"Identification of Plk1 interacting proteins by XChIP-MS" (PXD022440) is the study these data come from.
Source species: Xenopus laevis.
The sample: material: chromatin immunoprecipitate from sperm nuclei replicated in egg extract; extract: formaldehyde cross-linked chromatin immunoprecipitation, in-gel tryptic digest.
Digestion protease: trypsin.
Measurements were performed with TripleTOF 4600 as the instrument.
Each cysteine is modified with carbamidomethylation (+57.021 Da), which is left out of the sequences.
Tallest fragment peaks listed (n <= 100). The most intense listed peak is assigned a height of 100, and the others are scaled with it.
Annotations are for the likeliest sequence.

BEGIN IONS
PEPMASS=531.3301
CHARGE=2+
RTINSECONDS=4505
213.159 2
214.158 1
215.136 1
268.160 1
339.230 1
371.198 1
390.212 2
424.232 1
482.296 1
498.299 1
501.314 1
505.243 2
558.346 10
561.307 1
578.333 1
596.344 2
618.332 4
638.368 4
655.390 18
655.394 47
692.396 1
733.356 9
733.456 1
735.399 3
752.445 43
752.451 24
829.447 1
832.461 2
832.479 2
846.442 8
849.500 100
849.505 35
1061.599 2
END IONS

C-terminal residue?
The residue is arginine (R).

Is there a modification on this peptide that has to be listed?
No, none to report.

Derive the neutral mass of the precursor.
The calculation (m/z − 1.00728) × 2 returns 1060.646 Da.

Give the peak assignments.
501.314 -> y4, 558.346 -> y5, 655.390 -> y6, 752.445 -> y7, 849.500 -> y8, 213.159 -> b2, 371.198 -> y3-NH3, 638.368 -> y6-NH3, 832.461 -> y8-NH3, 578.333 -> internal PPGLVN

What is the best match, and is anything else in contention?
* VLPPPGLVNR (confidence 99%)

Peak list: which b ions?
b2.

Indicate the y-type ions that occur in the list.
y4, y5, y6, y7 and y8.